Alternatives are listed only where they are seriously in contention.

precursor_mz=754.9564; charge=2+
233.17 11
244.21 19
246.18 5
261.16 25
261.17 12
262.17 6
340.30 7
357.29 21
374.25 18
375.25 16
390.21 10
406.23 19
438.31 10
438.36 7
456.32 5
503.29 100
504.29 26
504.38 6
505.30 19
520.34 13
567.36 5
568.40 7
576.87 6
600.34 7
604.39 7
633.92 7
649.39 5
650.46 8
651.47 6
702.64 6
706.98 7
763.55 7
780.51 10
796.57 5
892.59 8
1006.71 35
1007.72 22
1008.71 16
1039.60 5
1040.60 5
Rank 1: PYIEPLLNVLLPK (0.99)
PTMs: none
Molecular formula: C74H121N15O18
Theoretical neutral mass: 1507.9014 Da
Explained intensity: 59%
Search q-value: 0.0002
Measured neutral mass: 1507.898 Da
Order not shown by the fragments: P1-Y2, L7-V9, P12-K13
Ion assignments:
244.21 → y2+
357.29 → y3+
796.57 → y7+
1006.71 → y9+
568.40 → y10++
261.16 → b2+
374.25 → b3+
503.29 → b4+
600.34 → b5+
1039.60 → b9+
340.30 → y3-NH3+
892.59 → y8-NH3+
233.17 → a2+
504.29 → b4+ isotope
1007.72 → y9+ isotope

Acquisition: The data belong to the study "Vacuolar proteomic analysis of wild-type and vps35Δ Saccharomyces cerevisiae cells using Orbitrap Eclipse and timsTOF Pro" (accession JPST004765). Organism: Saccharomyces cerevisiae. Label-free proteomics of vacuoles isolated from wild-type and vps35Δ (retromer-deficient) Saccharomyces cerevisiae BY4741 cells harvested at stationary phase. The aim is to identify retromer cargoes that accumulate on vacuoles when retromer fails and that promote vacuolar membrane curvature linked to lipid droplet degradation. Sample conditions: strain: BY4741; material: isolated vacuoles; genotype: wild type; time: stationary phase. Peptides were generated by digestion with trypsin. Fragments were measured at unit resolution, so match them within 0.5 m/z.